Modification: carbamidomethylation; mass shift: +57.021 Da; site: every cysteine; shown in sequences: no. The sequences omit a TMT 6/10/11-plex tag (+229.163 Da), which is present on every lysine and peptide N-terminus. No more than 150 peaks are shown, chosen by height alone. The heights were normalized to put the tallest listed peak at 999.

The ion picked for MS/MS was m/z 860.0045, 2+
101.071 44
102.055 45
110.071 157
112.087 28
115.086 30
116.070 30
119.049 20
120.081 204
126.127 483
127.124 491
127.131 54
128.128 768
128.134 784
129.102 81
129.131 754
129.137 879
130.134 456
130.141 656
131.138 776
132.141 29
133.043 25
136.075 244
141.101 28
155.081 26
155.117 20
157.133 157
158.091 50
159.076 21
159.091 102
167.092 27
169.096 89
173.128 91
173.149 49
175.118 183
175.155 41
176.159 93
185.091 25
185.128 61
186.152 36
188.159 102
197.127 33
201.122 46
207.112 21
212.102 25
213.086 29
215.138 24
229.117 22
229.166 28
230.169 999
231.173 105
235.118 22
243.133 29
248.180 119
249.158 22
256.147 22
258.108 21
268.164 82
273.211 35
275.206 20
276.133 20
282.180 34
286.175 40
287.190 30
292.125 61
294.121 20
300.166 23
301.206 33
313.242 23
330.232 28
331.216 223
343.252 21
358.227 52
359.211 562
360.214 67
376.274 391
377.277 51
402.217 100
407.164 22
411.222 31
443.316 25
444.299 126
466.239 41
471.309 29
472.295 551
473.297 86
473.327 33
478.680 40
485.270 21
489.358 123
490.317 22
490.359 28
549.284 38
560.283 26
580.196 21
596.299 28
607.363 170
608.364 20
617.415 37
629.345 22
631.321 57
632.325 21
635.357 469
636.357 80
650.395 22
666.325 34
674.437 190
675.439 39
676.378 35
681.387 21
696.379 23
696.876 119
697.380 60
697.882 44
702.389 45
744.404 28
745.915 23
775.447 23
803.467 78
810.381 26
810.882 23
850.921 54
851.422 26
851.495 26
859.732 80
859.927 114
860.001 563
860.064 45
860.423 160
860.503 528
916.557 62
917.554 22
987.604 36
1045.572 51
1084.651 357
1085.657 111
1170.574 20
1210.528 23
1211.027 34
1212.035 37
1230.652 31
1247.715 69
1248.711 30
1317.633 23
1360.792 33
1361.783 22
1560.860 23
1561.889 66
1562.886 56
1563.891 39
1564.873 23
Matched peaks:
mz,ion
376.27,y1
489.36,y2
617.42,y3
674.44,y4
916.56,y6
987.60,y7
1084.65,y8
1247.72,y9
1360.79,y10
359.21,b1
472.30,b2
635.36,b3
1045.57,b7
1230.65,b9
331.22,a1
444.30,a2
607.36,a3
851.50,precursor-NH3++
860.00,precursor++
141.10,internal PA-CO
157.13,internal AL-CO
169.10,internal PA
185.13,internal AL
215.14,internal LE-CO
243.13,internal LE
282.18,internal PAL
411.22,internal PALE
596.30,internal PALEGQ
101.07,Imm-Q
102.06,Imm-E
136.08,Imm-Y
230.17,whole tag
126.13,reporter
127.12,reporter
127.13,reporter
128.13,reporter
128.13,reporter
129.13,reporter
129.14,reporter
130.13,reporter
130.14,reporter
131.14,reporter
132.14,reporter iso1
231.17,whole tag iso1
360.21,b1 iso1
377.28,y1 iso1
473.30,b2 iso1
490.36,y2 iso1
608.36,a3 iso1
636.36,b3 iso1
675.44,y4 iso1
860.50,precursor++ iso1
917.55,y6 iso1
1085.66,y8 iso1
1248.71,y9 iso1
1361.78,y10 iso1
Possible peptides:
1) ELYPALEGQLK (0.99)
Modified residues: only the fixed ones; Formula: C74[13C]8H133N15[15N]2O22; Error: -4.4 ppm; Matched intensity: 75%; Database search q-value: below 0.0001

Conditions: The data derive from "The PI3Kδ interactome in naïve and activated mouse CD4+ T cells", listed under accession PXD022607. organism=Mus musculus. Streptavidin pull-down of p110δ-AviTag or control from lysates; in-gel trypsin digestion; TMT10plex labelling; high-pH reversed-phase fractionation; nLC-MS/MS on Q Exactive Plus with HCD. Recorded for this sample: material: CD4+ T cell blasts; extract: streptavidin affinity purification; mixed: p110δ-AviTag vs control pull-down, unstimulated vs TCR-stimulated. The peptides come from proteins digested with trypsin. Instrument and fragmentation method: Q Exactive Plus, HCD.